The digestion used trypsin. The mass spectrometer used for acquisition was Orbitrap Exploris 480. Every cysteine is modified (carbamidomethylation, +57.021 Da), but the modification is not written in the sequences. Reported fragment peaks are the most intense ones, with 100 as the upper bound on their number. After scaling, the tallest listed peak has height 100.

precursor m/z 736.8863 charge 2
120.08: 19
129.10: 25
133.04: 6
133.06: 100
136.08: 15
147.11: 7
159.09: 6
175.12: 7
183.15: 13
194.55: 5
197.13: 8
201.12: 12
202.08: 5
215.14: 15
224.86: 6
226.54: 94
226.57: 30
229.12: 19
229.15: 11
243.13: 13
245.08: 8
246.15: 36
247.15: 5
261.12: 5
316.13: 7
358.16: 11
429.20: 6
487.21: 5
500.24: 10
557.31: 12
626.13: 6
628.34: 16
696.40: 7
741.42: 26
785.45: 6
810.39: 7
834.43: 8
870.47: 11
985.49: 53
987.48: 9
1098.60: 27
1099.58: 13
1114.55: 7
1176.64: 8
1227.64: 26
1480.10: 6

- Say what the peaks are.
  y1 +N (133.06) | y2 +L (246.15) | b4 (557.31) | b5 +A (628.34) | b6 +I (741.42) | b7 +E (870.47) | b8 +D (985.49) | b9 +I (1098.60) | b10 +E (1227.64) | y2-NH3 (229.12) | y3-NH3 (358.16) | int. IE-CO (215.14) | int. IE (243.13) | int. ED (245.08) | int. AIED (429.20) | int. EDIE (487.21) | W immonium (159.09)

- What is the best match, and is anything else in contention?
  KIWEAIEDIELN
Confidence in the match: 99%

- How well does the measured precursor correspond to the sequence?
  Referenced to the computed m/z of 736.8852, the error is +1.5 ppm.

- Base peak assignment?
  The annotation at m/z 133.06 is y1, which stands for the last residue (N), charge 1+.

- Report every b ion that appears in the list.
  b4, b5, b6, b7, b8, b9 and b10.